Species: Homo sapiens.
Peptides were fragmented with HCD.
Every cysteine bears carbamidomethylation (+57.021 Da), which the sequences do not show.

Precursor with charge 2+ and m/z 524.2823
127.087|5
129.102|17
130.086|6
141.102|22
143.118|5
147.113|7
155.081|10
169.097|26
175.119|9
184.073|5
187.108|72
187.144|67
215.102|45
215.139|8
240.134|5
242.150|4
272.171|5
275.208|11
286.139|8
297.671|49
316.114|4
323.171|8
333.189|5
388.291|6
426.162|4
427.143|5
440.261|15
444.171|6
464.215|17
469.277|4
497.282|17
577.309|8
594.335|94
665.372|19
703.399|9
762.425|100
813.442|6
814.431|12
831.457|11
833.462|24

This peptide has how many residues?
A total of 11 residues.

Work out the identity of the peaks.
y1 +R 175.119 | y2 +P 272.171 | y4 +PA 440.261 | y5 +G 497.282 | y6 +P 594.335 | y6 2+ 297.671 | y7 +A 665.372 | y7 2+ 333.189 | y8 +P 762.425 | y9 +A 833.462 | b2 +DV 215.102 | b3 +A 286.139 | y6-NH3 577.309 | a2 187.108 | int(PG-CO) 127.087 | int(AP-CO) 141.102 | int(PG) 155.081 | int(AP) 169.097 | int(APA) 240.134 | int(PAPG) 323.171

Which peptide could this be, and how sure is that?
DVAPAPGPAPR
Est. probability: 99%

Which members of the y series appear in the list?
y1, y2, y4, y5, y6, y7, y8 and y9.

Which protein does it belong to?
Voltage-gated hydrogen channel 1 (HVCN1, Q96D96), residues 73 to 83.

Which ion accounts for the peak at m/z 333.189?
m/z 333.189 corresponds to y7 2+, i.e. the last 7 residues (APGPAPR), charge 2+.

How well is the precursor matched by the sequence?
The calculated m/z comes out at 524.2827, for an error of -0.8 ppm.